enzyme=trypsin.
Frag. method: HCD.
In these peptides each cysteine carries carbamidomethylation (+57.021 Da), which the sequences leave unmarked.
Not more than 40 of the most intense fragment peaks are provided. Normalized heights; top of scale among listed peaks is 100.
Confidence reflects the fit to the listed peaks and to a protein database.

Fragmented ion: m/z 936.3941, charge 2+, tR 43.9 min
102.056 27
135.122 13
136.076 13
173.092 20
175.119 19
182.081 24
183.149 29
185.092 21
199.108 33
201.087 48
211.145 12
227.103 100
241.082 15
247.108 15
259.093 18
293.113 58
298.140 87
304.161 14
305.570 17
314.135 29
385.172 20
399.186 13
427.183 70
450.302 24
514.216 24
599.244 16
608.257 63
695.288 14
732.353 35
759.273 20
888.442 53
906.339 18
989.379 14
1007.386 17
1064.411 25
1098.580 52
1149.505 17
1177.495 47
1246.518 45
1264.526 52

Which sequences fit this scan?
GSETSHCFTGLSPEAEY - high

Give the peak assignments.
182.081 y(1), 608.257 y(5), 695.288 y(6), 599.244 b(6), 759.273 b(7), 906.339 b(8), 1007.386 b(9), 1064.411 b(10), 1177.495 b(11), 1264.526 b(12), 293.113 y(2)-H2O, 989.379 b(9)-H2O, 1246.518 b(12)-H2O, 1149.505 a(11), 298.140 internal PEA, 314.135 internal SPE, 385.172 internal SPEA, 427.183 internal PEAE, 102.056 imm. E, 136.076 imm. Y

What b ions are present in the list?
b6, b7, b8, b9, b10, b11 and b12.

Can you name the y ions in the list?
y1, y5 and y6.